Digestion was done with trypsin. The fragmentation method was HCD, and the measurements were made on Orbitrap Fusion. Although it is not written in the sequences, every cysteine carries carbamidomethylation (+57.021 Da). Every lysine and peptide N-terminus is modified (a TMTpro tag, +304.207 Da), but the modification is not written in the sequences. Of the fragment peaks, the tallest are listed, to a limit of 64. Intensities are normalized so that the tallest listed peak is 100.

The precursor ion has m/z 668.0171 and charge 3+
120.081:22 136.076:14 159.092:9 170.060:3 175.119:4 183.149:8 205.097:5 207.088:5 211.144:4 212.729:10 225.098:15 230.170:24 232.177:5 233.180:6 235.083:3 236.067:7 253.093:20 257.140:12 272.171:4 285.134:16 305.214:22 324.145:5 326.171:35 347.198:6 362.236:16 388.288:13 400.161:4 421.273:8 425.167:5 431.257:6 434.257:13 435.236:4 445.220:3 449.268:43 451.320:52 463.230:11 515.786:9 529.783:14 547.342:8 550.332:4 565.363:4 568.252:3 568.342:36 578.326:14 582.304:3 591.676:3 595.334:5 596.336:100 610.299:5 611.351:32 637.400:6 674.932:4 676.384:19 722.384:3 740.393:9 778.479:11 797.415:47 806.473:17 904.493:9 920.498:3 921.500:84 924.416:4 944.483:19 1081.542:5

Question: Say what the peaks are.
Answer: 451.320 y1+ +K; 611.351 y2+ +C; 740.393 y3+ +E; 797.415 y4+ +G; 944.483 y5+ +F; 1081.542 y6+ +H; 362.236 b1+ +G; 449.268 b2+ +S; 596.336 b3+ +F; 806.473 b5+ +PL; 921.500 b6+ +D; 529.783 b7++ +H; 722.384 y3-H2O+; 431.257 b2-H2O+; 578.326 b3-H2O+; 421.273 a2+; 568.342 a3+; 778.479 a5+; 183.149 internal PL-CO; 205.097 internal FG; 211.144 internal PL; 225.098 internal DH-CO; 253.093 internal DH; 257.140 internal HF-CO; 285.134 internal HF; 326.171 internal PLD; 400.161 internal DHF; 463.230 internal PLDH; 610.299 internal PLDHF; 120.081 immonium F; 305.214 tag ion

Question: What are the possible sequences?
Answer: GSFPLDHFGECK
How sure: 99%

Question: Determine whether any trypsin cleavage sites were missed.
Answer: Count: 0.

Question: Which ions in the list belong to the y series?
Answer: y1, y2, y3, y4, y5 and y6.